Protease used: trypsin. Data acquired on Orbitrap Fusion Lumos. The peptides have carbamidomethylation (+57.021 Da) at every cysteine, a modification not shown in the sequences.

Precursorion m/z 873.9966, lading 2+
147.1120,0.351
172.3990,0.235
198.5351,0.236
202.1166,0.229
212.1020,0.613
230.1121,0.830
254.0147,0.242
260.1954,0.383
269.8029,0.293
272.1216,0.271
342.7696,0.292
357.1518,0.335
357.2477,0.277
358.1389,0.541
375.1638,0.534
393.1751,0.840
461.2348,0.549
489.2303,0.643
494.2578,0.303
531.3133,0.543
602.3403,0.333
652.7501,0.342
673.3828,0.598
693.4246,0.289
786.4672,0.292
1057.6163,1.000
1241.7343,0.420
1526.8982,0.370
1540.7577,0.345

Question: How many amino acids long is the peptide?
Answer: A total of 17 residues.

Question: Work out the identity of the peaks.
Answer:
  147.1120 y1
  260.1954 y2
  531.3133 y5
  602.3403 y6
  673.3828 y7
  786.4672 y8
  1057.6163 y11
  1241.7343 y13
  230.1121 b2
  393.1751 b3
  212.1020 b2-H2O
  375.1638 b3-H2O
  489.2303 b4-NH3
  202.1166 a2
  272.1216 AAE internal

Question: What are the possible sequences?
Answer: QTYIALGTLLAAAAELK (confidence 0.99)

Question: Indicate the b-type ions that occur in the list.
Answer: b2 and b3.

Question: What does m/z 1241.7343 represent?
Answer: The identity of the m/z 1241.7343 peak is y13: the last 13 residues (ALGTLLAAAAELK), charge 1+.

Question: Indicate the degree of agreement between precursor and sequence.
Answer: The theoretical m/z is 874.0036, which gives an error of -8.1 ppm.

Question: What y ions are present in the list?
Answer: y1, y2, y5, y6, y7, y8, y11 and y13.